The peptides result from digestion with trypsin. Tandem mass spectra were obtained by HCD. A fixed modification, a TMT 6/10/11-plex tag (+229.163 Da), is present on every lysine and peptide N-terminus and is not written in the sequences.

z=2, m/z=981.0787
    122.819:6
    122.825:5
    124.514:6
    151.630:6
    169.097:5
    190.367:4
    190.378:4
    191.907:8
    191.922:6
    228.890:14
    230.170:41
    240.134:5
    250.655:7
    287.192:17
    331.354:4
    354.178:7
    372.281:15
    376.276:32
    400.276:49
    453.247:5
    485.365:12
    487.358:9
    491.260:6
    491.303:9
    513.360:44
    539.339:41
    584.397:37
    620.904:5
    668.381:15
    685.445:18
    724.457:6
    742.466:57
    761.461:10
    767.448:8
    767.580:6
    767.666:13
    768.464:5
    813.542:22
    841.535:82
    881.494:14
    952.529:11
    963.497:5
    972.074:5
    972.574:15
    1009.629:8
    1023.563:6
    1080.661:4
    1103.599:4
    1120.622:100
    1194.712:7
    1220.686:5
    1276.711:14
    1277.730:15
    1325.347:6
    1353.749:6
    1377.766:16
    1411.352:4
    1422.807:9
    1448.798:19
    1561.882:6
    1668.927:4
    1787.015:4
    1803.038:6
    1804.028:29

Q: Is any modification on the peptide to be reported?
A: Nope.

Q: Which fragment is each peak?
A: 376.276 y1 +K; 539.339 y2 +Y; 668.381 y3 +E; 767.448 y4 +V; 881.494 y5 +N; 952.529 y6 +A; 1023.563 y7 +A; 1120.622 y8 +P; 1276.711 y10 +GV; 1377.766 y11 +T; 1448.798 y12 +A; 1561.882 y13 +I; 287.192 b1 +G; 400.276 b2 +L; 513.360 b3 +I; 584.397 b4 +A; 685.445 b5 +T; 742.466 b6 +G; 841.535 b7 +V; 1009.629 b9 +PA; 1080.661 b10 +A; 1194.712 b11 +N; 1422.807 b13 +VE; 1103.599 y8-NH3; 724.457 b6-H2O; 372.281 a2; 485.365 a3; 813.542 a7; 972.074 precursor-H2O 2+; 169.097 internal PA; 240.134 internal PAA; 354.178 internal PAAN; 453.247 internal PAANV; 230.170 intact tag

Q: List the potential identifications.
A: GLIATGVPAANVEYK (prob. 99%)

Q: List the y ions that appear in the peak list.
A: y1, y2, y3, y4, y5, y6, y7, y8, y10, y11, y12 and y13.